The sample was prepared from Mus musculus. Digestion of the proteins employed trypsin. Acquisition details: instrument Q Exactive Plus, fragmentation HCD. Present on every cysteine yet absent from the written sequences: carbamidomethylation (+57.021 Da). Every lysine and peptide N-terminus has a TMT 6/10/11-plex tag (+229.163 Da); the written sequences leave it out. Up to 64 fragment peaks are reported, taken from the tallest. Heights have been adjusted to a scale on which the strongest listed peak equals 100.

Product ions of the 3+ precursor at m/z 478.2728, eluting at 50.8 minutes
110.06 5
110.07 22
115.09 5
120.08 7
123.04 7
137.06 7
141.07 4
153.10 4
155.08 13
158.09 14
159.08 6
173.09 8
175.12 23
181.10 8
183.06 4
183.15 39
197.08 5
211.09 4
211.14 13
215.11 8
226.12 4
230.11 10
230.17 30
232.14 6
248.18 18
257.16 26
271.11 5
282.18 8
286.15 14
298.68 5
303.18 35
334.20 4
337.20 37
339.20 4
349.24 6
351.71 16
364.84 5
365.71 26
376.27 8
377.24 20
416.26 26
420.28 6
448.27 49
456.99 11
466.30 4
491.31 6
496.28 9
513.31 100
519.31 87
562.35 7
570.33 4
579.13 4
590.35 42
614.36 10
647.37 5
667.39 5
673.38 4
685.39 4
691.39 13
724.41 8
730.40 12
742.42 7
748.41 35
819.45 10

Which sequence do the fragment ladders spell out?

The 3+ precursor ion, m/z 478.2728, has neutral mass 1431.797 Da.

Reading from the C-terminal end, the y series starts at water plus a proton (19.018):
y1 175.12: +156.10 = R
y2 232.14: +57.02 = G
y3 303.18: +71.04 = A
y4 416.26: +113.08 = L/I
y5 513.31: +97.05 = P
y6 614.36: +101.05 = T
y7 685.39: +71.03 = A
y8 742.42: +57.03 = G
Step from the last y ion to MH+: 690.38 = a gap (residues unknown)

b series | from N-terminus | start H+ (1.007):
b1 377.24: +376.23 = F with the terminal +229.16
b2 448.27: +71.03 = A
b3 519.31: +71.04 = A
b4 590.35: +71.04 = A
b5 691.39: +101.04 = T
b6 748.41: +57.02 = G
b7 819.45: +71.04 = A

Peptide match FAAATGATPIAGR; calc. mass 1431.804 Da. Telling L from I takes more than these masses.

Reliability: 99%
Ions assigned: 175.12 -> y1, 232.14 -> y2, 303.18 -> y3, 416.26 -> y4, 513.31 -> y5, 257.16 -> y5++, 614.36 -> y6, 685.39 -> y7, 742.42 -> y8, 377.24 -> b1, 448.27 -> b2, 519.31 -> b3, 590.35 -> b4, 691.39 -> b5, 748.41 -> b6, 819.45 -> b7, 158.09 -> y1-NH3, 215.11 -> y2-NH3, 286.15 -> y3-NH3, 496.28 -> y5-NH3, 298.68 -> y6-H2O++, 667.39 -> y7-H2O, 334.20 -> y7-H2O++, 724.41 -> y8-H2O, 673.38 -> b5-H2O, 730.40 -> b6-H2O, 349.24 -> a1, 420.28 -> a2, 491.31 -> a3, 562.35 -> a4, 141.07 -> int(TG-H2O), 155.08 -> int(AT-H2O), 159.08 -> int(TG), 173.09 -> int(AT), 183.15 -> int(PI-CO), 211.14 -> int(PI), 230.11 -> int(ATG), 282.18 -> int(PIA), 339.20 -> int(PIAG), 120.08 -> Imm-F, 230.17 -> cleaved tag